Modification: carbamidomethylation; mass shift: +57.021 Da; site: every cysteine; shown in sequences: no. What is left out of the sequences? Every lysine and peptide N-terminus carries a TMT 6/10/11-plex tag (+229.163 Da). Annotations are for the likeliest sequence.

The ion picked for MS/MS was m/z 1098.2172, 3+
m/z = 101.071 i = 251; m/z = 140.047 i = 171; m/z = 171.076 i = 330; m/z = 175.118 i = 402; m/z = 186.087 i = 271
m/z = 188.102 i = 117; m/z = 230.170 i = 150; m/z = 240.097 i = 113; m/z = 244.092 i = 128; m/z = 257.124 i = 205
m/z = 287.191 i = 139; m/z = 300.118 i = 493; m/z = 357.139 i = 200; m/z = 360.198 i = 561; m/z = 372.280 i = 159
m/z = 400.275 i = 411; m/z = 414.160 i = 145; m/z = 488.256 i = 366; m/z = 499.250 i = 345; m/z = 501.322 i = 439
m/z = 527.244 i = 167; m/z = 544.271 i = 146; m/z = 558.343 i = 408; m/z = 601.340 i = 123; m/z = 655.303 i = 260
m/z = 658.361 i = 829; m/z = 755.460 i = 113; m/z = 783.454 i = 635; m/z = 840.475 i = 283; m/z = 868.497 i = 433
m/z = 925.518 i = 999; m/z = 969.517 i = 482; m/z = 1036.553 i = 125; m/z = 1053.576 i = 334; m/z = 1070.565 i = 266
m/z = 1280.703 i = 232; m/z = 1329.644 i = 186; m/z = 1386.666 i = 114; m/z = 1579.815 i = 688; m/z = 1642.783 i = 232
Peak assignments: imm(Q) at 101.071, P[+15.9949]G internal at 171.076, y1 at 175.118, QG internal at 186.087, whole tag at 230.170, DGA internal at 244.092, GAQ internal at 257.124, b1 at 287.191, P[+15.9949]GE internal at 300.118, P[+15.9949]GEG internal at 357.139, y3 at 360.198, a2 at 372.280, b2 at 400.275, P[+15.9949]GEGG internal at 414.160, y4 at 488.256, b3 at 501.322, P[+15.9949]GEGGL internal at 527.244, b4 at 558.343, y5 at 601.340, y6 at 658.361, a6 at 755.460, b6 at 783.454, b7 at 840.475, y8 at 868.497, y9 at 925.518, b8 at 969.517, y10-NH3 at 1036.553, y10 at 1053.576, b9 at 1070.565, y13 at 1280.703, b12 at 1329.644, b13 at 1386.666, y16 at 1579.815, b16 at 1642.783
Best match: GITGPQGETGSDGAQGAP[+15.9949]GEGGLQGPIGLQGQR
Confidence in the match: 0.70
Precursor neutral mass: 3291.630 Da

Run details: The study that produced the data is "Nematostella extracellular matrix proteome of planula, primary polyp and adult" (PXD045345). Sample origin: Nematostella vectensis. The sample: material: decellularized mesoglea (extracellular matrix). The digesting enzyme was trypsin. Tandem mass spectra were obtained on Q Exactive.